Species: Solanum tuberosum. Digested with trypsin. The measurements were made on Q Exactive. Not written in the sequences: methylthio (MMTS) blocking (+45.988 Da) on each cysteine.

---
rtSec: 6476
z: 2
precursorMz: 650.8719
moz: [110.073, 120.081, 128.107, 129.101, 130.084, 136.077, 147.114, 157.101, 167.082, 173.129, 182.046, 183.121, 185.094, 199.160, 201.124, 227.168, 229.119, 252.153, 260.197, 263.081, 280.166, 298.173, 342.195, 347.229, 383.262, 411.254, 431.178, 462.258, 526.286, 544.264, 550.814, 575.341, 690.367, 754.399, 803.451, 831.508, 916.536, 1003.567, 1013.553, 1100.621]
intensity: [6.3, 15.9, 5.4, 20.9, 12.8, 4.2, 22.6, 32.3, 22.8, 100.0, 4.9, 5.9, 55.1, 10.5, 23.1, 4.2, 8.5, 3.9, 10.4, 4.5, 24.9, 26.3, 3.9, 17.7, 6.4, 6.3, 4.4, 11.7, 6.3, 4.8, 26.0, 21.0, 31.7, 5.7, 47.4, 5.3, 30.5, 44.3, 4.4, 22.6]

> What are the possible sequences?
#1 SIPSIIDLDSLK (99%)

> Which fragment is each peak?
129.101: y1-H2O; 130.084: y1-NH3; 147.114: y1; 173.129: a2; 201.124: b2; 229.119: ID internal; 260.197: y2; 280.166: b3-H2O; 347.229: y3; 431.178: DLDS internal; 462.258: y4; 526.286: PSIID internal; 550.814: y10^2; 575.341: y5; 690.367: y6; 803.451: y7; 916.536: y8; 1003.567: y9; 1100.621: y10

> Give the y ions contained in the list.
y1, y2, y3, y4, y5, y6, y7, y8, y9 and y10.

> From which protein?
UTP--glucose-1-phosphate uridylyltransferase (P19595), residues 420 to 431; it is shared, with other genes numbering 12.

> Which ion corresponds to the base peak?
m/z 173.129 is identified as a2, representing the first 2 residues (SI), charge 1+, minus CO.